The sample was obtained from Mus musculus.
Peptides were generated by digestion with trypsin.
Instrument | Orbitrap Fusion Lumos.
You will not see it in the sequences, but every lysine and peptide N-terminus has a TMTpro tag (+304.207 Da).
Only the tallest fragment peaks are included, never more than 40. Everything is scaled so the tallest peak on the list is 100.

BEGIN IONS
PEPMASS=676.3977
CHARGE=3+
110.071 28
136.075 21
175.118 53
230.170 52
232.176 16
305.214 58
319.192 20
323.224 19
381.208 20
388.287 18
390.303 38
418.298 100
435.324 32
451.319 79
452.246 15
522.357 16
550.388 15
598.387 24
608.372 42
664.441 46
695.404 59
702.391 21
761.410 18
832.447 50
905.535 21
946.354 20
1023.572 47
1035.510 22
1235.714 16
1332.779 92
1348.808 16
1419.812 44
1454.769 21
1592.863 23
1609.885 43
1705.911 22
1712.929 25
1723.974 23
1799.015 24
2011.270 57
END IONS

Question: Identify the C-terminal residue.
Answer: Arginine, written R.

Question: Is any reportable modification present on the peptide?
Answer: Yes. Present: oxidation to kynurenine on W2.

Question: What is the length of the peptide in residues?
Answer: Residues: 12.

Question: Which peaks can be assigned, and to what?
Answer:
175.118 y1
305.214 tag ion
390.303 a1
418.298 b1
608.372 b2
664.441 y3
695.404 b3
905.535 b5
1023.572 y6
1332.779 y9
1419.812 y10
1592.863 y11-NH3
1609.885 y11

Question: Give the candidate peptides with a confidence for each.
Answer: IW[+3.9949]SPLVTEEGKR
Confidence in the match: 90%

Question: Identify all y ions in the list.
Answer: y1, y3, y6, y9, y10 and y11.

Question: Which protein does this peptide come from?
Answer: PDZ and LIM domain protein 1 (Pdlim1, O70400), residues 88 to 99.

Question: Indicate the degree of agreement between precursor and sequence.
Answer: By calculation the m/z is 676.3976, which means an error of +0.2 ppm.

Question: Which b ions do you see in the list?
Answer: b1, b2, b3 and b5.